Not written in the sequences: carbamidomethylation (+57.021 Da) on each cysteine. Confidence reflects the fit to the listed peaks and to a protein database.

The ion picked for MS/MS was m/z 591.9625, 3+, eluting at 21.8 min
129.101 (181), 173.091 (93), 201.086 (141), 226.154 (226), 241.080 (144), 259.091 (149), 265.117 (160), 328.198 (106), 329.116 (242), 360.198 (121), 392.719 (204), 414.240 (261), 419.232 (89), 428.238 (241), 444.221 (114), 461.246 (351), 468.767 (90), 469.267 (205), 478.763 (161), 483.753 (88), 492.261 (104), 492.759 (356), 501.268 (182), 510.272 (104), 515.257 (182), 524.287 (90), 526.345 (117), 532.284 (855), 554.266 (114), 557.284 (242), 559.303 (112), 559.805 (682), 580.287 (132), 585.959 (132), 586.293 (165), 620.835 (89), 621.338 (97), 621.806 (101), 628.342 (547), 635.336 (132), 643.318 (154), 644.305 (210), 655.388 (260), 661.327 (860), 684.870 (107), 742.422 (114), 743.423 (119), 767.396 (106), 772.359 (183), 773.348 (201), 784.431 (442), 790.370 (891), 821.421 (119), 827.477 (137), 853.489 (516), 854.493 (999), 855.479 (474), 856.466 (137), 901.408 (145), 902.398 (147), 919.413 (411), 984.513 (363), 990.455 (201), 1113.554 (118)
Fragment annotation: 461.246 (y(4)); 532.284 (y(5)); 661.327 (y(6)); 790.370 (y(7)); 919.413 (y(8)); 990.455 (y(9)); 526.345 (b(4)); 655.388 (b(5)); 328.198 (b(5)^2+); 784.431 (b(6)); 392.719 (b(6)^2+); 428.238 (b(7)^2+); 984.513 (b(8)); 492.759 (b(8)^2+); 1113.554 (b(9)); 557.284 (b(9)^2+); 621.806 (b(10)^2+); 201.086 (y(2)-NH3); 444.221 (y(4)-NH3); 515.257 (y(5)-NH3); 643.318 (y(6)-H2O); 644.305 (y(6)-NH3); 772.359 (y(7)-H2O); 773.348 (y(7)-NH3); 901.408 (y(8)-H2O); 419.232 (b(7)-H2O^2+); 483.753 (b(8)-H2O^2+); 585.959 (parent-H2O^3+); 586.293 (parent-NH3^3+); 241.080 (internal EE-H2O); 259.091 (internal EE)
Sequence: KRQLEEAEEEASRAQ, probability 50% or KRQLEEAEEEATRAN, probability 40%
Another sequence also explains some of the peaks.
Neutral mass: 1772.866 Da

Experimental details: Source organism: Homo sapiens. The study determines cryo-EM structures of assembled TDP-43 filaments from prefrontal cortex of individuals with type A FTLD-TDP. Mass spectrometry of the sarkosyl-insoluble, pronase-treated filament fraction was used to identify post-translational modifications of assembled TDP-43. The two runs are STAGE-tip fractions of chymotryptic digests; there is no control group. Enzyme: chymotrypsin. These are HCD spectra acquired on Orbitrap Eclipse.